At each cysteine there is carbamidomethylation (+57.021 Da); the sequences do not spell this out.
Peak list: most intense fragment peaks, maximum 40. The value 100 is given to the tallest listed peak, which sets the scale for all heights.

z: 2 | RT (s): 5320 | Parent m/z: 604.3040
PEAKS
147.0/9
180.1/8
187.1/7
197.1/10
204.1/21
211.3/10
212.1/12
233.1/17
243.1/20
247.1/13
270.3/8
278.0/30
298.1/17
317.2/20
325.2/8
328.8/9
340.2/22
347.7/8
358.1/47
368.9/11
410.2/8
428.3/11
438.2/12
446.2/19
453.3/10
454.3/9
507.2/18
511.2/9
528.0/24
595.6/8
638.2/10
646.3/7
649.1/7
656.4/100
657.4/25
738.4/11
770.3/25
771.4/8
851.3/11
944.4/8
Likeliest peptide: [Gln->pyro-Glu]-QYYNPLEIGK
Estimated probability: 0.99
Modifications: cyclisation to pyroglutamate on the N-terminus; Error: +1.1 ppm; Matched intensity: 47%
Marked peaks:
147.0 → y1
187.1 → y2-NH3
204.1 → y2
247.1 → a2
317.2 → y3
328.8 → y6++
410.2 → a3
428.3 → y4-H2O
438.2 → b3
446.2 → y4
595.6 → parent-H2O++
649.1 → b5
656.4 → y6
657.4 → y6 isotope
770.3 → y7
771.4 → y7 isotope

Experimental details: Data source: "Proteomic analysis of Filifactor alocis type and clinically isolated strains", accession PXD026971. The sample comes from Filifactor alocis. Sample details: material: cells; medium: fastidious anaerobe agar; time: 3 days; extract: tryptic digest (PreOmics iST). Protein digestion was performed with trypsin. Acquired on Orbitrap Fusion with HCD. Expect fragment mass errors of up to 0.5 m/z.